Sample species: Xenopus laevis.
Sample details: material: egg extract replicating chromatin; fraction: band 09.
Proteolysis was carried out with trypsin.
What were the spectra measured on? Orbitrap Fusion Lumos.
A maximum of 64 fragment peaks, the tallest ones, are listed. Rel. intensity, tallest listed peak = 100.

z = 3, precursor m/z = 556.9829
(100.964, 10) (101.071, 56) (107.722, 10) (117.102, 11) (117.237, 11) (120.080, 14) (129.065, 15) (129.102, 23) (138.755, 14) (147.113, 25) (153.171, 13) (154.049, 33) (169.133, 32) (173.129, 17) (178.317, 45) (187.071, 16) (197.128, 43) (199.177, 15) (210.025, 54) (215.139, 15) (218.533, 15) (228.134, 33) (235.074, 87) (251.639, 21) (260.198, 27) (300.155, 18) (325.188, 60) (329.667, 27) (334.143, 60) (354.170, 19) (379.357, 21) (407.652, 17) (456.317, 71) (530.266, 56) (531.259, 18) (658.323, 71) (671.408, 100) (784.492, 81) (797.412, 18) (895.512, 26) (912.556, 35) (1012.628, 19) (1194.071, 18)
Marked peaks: 147.113: y1 +K, 260.198: y2 +I, 456.317: y4 +PV, 671.408: y6 +NT, 784.492: y7 +I, 912.556: y8 +Q, 235.074: b2 +SM(+15.99), 334.143: b3 +V, 530.266: b5 +PV, 658.323: b6 +Q, 129.102: y1-H2O, 169.133: internal-VP-CO, 197.128: internal-VP, 228.134: internal-VQ, 325.188: internal-PVQ, 101.071: immonium Q
Shortlist:
* SM(+15.99)VPVQVQINTPVIK | 99%
Modifications: oxidation on M2; Monoisotopic mass: 1667.9280 Da; Mass error: -0.7 ppm; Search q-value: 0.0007; Precursor neutral mass: 1667.927 Da